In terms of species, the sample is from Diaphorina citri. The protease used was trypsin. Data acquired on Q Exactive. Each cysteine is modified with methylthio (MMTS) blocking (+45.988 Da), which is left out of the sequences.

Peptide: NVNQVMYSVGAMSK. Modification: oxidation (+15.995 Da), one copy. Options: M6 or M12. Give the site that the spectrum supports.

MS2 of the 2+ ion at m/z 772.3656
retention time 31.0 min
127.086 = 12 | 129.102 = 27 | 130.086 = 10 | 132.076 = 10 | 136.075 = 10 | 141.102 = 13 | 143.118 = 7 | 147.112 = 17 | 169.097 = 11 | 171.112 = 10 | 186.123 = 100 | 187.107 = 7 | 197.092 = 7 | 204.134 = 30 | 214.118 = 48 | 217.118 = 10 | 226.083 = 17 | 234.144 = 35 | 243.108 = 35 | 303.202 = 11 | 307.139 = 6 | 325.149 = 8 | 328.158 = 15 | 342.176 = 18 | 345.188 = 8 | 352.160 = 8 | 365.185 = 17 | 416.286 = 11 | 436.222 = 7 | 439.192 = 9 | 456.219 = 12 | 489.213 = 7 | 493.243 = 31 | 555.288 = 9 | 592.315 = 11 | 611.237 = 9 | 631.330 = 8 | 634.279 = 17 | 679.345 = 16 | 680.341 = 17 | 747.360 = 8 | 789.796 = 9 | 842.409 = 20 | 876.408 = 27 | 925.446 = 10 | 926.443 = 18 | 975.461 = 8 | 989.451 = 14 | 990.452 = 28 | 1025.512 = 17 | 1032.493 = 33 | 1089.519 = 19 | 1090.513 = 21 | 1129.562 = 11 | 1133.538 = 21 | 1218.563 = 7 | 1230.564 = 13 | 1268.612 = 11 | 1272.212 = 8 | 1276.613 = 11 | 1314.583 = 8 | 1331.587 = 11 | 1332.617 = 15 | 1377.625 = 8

Assigned site M6: NVNQVM(ox)YSVGAMSK. M6, not M12, is consistent with y3 at 365.185, y5 at 493.243 and y8 at 842.409.

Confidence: near certain
Peak assignments: y1 at 147.11, y2 at 234.14, y3 at 365.19, y4 at 436.22, y5 at 493.24, y6 at 592.32, y7 at 679.35, y8 at 842.41, y9 at 989.45, b2 at 214.12, b3 at 328.16, b4 at 456.22, b5 at 555.29, y1-H2O at 129.10, y1-NH3 at 130.09, y2-NH3 at 217.12, y9-CH4SO at 925.45, b2-NH3 at 197.09, b4-NH3 at 439.19, b10-H2O at 1090.51, a2 at 186.12, internal SV-H2O at 169.10, internal SV at 187.11, internal NQ at 243.11, internal VNQ at 342.18, internal NQVM(ox) at 489.21, immonium Y at 136.08